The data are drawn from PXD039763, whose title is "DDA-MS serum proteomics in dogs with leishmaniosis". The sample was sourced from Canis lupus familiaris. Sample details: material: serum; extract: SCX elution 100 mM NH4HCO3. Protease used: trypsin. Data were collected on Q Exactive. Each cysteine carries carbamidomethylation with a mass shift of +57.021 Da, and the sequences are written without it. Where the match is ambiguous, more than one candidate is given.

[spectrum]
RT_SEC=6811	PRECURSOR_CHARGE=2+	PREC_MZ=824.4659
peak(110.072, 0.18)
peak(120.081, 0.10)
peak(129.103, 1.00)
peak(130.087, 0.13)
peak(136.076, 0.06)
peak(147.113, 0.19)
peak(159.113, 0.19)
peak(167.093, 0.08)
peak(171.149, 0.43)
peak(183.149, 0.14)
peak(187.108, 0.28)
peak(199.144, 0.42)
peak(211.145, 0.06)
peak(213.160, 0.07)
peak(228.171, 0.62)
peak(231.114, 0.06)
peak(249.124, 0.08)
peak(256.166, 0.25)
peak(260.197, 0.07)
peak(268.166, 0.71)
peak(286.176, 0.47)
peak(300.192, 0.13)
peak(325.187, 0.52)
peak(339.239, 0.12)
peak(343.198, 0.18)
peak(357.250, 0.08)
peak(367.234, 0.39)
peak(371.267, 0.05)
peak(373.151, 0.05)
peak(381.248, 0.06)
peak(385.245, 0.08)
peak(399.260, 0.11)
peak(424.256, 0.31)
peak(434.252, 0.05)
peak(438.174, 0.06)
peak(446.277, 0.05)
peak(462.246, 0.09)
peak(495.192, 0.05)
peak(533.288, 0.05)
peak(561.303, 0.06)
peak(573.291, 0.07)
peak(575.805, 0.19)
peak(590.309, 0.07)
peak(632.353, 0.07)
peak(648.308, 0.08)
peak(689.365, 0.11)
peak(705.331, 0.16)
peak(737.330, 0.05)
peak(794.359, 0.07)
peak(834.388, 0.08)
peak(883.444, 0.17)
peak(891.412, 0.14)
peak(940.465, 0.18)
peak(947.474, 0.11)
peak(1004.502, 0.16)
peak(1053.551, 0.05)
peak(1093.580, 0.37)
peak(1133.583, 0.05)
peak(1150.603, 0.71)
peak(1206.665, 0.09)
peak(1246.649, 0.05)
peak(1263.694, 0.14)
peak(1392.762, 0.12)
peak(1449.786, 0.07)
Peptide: unassigned